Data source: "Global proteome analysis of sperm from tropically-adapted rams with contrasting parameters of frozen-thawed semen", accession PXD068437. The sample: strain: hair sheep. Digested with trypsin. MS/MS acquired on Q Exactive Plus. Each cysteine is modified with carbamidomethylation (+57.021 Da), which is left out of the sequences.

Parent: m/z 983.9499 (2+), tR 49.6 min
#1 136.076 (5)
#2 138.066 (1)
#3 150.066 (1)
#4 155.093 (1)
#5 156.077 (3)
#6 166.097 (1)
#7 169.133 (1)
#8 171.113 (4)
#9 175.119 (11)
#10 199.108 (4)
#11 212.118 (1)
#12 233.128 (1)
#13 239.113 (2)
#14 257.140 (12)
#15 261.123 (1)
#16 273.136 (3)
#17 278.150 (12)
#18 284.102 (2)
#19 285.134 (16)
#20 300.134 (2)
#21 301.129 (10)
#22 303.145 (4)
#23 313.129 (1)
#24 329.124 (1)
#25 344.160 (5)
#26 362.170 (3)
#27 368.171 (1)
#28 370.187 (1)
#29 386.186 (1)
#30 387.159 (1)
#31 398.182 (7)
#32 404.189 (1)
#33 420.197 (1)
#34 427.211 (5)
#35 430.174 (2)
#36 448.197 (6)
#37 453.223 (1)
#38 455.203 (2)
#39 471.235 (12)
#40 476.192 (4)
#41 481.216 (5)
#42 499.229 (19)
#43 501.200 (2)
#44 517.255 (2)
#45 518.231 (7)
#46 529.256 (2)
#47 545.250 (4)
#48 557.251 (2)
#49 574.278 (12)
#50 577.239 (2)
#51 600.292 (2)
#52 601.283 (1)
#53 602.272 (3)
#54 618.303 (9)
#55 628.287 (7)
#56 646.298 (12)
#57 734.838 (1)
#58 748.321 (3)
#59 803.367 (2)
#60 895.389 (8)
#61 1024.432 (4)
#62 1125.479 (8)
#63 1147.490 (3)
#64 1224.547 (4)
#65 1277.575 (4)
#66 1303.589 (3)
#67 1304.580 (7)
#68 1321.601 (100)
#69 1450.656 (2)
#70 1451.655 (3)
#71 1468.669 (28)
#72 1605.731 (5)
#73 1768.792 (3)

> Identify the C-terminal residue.
That is arginine (R).

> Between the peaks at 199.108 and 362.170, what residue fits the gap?
The residue matching the gap of 163.062 is tyrosine (Y), residue mass 163.063.

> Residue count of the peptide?
Number of residues: 16.

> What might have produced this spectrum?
{"TPYHFPVTEFTENNDR": "99%"}

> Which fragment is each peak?
175.119: y1 | 404.189: y3 | 518.231: y4 | 748.321: y6 | 895.389: y7 | 1024.432: y8 | 1125.479: y9 | 1224.547: y10 | 1321.601: y11 | 1468.669: y12 | 734.838: y12²⁺ | 1605.731: y13 | 803.367: y13²⁺ | 1768.792: y14 | 199.108: b2 | 362.170: b3 | 499.229: b4 | 646.298: b5 | 387.159: y3-NH3 | 501.200: y4-NH3 | 1303.589: y11-H2O | 1304.580: y11-NH3 | 1450.656: y12-H2O | 1451.655: y12-NH3 | 344.160: b3-H2O | 481.216: b4-H2O | 628.287: b5-H2O | 601.283: b10-H2O²⁺ | 171.113: a2 | 471.235: a4 | 618.303: a5 | 233.128: int(PY-CO) | 257.140: int(HF-CO) | 261.123: int(PY) | 273.136: int(YH-CO) | 285.134: int(HF) | 301.129: int(YH) | 398.182: int(PYH) | 448.197: int(YHF) | 545.250: int(PYHF) | 136.076: immonium Y